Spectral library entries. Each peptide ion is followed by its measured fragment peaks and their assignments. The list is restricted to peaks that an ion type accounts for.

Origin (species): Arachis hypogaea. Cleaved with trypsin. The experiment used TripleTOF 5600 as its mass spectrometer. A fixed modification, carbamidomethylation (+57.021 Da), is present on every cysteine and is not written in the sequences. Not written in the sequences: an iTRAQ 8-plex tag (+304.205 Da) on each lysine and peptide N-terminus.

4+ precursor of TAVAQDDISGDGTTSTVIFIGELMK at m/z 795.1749
305.210 = 282 = whole tag
359.119 = 152 = internal-QDD
406.254 = 144 = b1
430.153 = 125 = internal-AQDD
451.317 = 756 = y1
477.293 = 388 = b2
548.370 = 151 = a3
576.366 = 999 = b3
582.359 = 320 = y2
647.404 = 86 = b4
695.437 = 101 = y3
775.461 = 217 = b5
824.473 = 86 = y4
881.507 = 419 = y5
890.503 = 155 = b6
1005.507 = 605 = b7
1118.588 = 252 = b8
1141.664 = 202 = y7
Confidence: 0.99

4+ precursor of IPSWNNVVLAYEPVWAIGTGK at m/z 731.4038
364.151 = 25 = internal-AYE
371.171 = 24 = internal-PSW
383.210 = 113 = internal-PVW
390.301 = 92 = a1
418.296 = 999 = b1
451.319 = 94 = y1
454.246 = 158 = internal-PVWA
508.337 = 156 = y2
584.365 = 44 = b3-H2O
599.255 = 166 = internal-PSWNN
602.378 = 76 = b3
609.390 = 93 = y3
648.392 = 89 = y4-H2O
666.403 = 399 = y4
698.320 = 106 = internal-PSWNNV
761.472 = 32 = y5-H2O
779.489 = 90 = y5
788.467 = 28 = b4
850.541 = 39 = y6
902.499 = 72 = b5
1016.545 = 102 = b6
1018.590 = 21 = y7-H2O
1036.609 = 33 = y7
1115.620 = 23 = b7
1214.697 = 51 = b8
Confidence: 0.99